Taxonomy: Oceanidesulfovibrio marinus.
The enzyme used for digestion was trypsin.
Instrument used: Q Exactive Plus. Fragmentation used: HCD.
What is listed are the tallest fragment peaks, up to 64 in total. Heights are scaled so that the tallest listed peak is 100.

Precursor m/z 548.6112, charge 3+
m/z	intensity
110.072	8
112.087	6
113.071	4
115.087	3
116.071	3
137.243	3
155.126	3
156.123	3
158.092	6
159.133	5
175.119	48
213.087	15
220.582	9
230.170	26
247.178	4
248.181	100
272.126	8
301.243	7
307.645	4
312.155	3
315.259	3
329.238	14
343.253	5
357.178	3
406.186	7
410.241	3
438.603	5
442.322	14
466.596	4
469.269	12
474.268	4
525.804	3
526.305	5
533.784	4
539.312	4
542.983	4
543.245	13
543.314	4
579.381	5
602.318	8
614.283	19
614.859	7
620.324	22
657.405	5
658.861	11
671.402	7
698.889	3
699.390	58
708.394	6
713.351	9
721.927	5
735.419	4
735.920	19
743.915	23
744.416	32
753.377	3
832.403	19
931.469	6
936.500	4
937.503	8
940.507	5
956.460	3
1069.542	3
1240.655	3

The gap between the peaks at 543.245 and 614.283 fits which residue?
Gap 71.038: alanine (A), residue mass 71.037.

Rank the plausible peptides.
(+229.16)-DGFAPDVVAHC(+57.02)AR
Probability correct: 0.99

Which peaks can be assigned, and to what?
110.072: immonium H
112.087: immonium R-17
158.092: y1-17
175.119: y1
230.170: tag ion
272.126: y4(2+)
307.645: y5(2+)
312.155: int(PDV)
357.178: y6(2+)
406.186: y3
543.245: y4
602.318: b4-18
614.283: y5
620.324: b4
713.351: y6
832.403: b6
931.469: b7

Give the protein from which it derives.
2-amino-3,7-dideoxy-D-threo-hept-6-ulosonate synthase (DQK91_05050, A0A6P1ZKA1), residues 154 to 166.